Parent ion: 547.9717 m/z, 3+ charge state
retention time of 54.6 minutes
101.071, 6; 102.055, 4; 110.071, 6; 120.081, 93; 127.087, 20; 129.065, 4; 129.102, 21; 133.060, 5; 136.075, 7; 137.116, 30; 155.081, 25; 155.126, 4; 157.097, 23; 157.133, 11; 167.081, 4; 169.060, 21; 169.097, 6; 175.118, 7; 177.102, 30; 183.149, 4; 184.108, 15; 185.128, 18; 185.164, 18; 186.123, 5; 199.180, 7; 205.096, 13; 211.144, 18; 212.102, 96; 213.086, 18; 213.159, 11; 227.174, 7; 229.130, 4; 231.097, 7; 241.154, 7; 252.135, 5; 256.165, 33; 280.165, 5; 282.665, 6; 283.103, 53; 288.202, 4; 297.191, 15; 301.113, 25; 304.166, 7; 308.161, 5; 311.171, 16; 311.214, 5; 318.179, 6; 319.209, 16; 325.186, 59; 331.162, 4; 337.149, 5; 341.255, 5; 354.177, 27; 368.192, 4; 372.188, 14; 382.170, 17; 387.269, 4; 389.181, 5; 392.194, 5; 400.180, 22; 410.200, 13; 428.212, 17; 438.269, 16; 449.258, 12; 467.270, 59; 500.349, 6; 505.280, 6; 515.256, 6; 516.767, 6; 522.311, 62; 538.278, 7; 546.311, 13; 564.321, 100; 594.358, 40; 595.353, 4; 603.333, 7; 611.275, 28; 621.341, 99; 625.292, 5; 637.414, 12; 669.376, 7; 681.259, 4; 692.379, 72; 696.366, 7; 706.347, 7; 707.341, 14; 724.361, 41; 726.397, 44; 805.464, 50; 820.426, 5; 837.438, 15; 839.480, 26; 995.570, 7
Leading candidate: EGNVPNIIIAGPPGTGK[Label:13C(6)15N(2)] - firm
Chemical formula: C66[13C]6H120N18[15N]2O23
Intensity explained: 61%
Bond coverage: 10 of 16
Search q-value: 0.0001
Taxon: Homo sapiens
Observed mass: 1640.893 Da
Order not fixed by the main ion series: E1-N3, P5-N6, P13-G16
Annotation:
155.126  y1
467.270  y5
564.321  y6
282.665  y6++
621.341  y7
311.171  y7++
692.379  y8
805.464  y9
301.113  b3
400.180  b4
611.275  b6
724.361  b7
837.438  b8
137.116  y1-H2O
177.102  y4-NH3++
449.258  y5-H2O
546.311  y6-H2O
603.333  y7-H2O
169.060  b2-H2O
283.103  b3-H2O
382.170  b4-H2O
706.347  b7-H2O
707.341  b7-NH3
820.426  b8-NH3
102.055  a1
372.188  a4
696.366  a7
101.071  int. AG-CO
127.087  int. GP-CO
129.065  int. AG
155.081  int. GP
157.133  int. IA-CO
184.108  int. PN-CO
185.128  int. IA
199.180  int. II-CO
212.102  int. PN
227.174  int. II
252.135  int. GPP
325.186  int. PNI
368.192  int. GNVP
410.200  int. PPGTG
438.269  int. PNII

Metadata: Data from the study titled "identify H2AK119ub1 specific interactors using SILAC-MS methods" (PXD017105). The sample was sourced from Homo sapiens. Sample details: strain: HEK293T; material: nuclear extract pull-down; extract: mononucleosome pull-down, in-gel digest; bait: H2AK119ub1 mononucleosome and unmodified H2A mononucleosome mixed. Digestion was done with trypsin. For these measurements the instrument was Q Exactive and fragmentation was done by HCD.